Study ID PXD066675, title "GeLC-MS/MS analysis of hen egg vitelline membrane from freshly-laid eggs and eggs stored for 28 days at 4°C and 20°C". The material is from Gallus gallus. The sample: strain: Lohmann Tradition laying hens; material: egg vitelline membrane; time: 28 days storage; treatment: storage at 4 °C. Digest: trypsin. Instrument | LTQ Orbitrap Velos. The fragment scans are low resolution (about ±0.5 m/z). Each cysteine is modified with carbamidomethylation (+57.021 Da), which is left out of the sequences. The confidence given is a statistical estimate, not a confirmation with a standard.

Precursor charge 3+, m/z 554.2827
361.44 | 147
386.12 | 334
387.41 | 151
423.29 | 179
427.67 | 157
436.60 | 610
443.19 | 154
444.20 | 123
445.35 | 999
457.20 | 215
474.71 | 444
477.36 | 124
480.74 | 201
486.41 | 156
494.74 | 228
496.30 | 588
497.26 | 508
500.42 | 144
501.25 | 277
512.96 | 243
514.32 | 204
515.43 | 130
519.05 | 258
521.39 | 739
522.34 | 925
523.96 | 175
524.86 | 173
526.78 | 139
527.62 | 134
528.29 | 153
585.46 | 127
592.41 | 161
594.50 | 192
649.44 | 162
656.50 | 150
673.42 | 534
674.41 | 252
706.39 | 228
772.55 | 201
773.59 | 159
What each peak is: -
Sequence: no peptide assigned
Observed mass: 1659.826 Da